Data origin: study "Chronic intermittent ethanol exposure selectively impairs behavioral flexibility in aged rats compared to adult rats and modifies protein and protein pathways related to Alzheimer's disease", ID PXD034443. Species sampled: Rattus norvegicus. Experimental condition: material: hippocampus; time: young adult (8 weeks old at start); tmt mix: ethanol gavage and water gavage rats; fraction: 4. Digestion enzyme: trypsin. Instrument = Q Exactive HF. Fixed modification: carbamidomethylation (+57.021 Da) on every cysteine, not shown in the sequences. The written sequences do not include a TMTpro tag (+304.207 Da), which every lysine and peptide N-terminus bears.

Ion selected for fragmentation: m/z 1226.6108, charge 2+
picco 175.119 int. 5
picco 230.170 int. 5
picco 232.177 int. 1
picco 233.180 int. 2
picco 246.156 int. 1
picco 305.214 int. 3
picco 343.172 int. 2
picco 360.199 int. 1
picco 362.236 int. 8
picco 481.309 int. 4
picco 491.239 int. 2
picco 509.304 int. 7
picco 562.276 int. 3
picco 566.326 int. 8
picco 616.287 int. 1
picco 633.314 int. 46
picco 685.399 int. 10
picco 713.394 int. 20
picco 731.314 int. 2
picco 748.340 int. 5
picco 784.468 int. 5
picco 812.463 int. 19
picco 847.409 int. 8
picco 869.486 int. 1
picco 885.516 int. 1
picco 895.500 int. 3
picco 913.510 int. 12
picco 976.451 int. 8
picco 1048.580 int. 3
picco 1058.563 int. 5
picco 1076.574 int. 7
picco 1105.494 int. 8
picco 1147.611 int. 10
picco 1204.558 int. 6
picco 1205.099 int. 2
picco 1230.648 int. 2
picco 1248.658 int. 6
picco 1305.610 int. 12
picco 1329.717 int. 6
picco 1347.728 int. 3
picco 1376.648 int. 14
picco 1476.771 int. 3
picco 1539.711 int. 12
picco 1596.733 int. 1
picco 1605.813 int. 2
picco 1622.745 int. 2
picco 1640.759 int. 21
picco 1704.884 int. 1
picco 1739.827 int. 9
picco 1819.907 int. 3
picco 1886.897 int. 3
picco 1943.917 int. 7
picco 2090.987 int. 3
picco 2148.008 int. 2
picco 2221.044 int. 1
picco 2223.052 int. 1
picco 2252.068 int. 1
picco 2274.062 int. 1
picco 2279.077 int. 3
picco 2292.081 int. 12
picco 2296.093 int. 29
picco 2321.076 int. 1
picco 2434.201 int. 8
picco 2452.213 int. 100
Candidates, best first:
1) GFGFVTYATVEEVDAAMNAR (confident, 99%)
Monoisotopic mass: 2451.2065 Da | Error: +0.2 ppm | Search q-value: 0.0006 | Neutral mass: 2451.207 Da
Ions assigned:
  175.119 y1
  246.156 y2
  305.214 intact tag
  343.172 y3-NH3
  360.199 y3
  362.236 b1
  481.309 a2
  491.239 y4
  509.304 b2
  562.276 y5
  566.326 b3
  616.287 y6-NH3
  633.314 y6
  685.399 a4
  713.394 b4
  731.314 y7-NH3
  748.340 y7
  784.468 a5
  812.463 b5
  847.409 y8
  885.516 a6
  895.500 b6-H2O
  913.510 b6
  976.451 y9
  1048.580 a7
  1058.563 b7-H2O
  1076.574 b7
  1105.494 y10
  1147.611 b8
  1204.558 y11
  1230.648 b9-H2O
  1248.658 b9
  1305.610 y12
  1329.717 b10-H2O
  1347.728 b10
  1376.648 y13
  1476.771 b11
  1539.711 y14
  1605.813 b12
  1622.745 y15-H2O
  1640.759 y15
  1704.884 b13
  1739.827 y16
  1819.907 b14
  1886.897 y17
  1943.917 y18
  2090.987 y19
  2452.213 p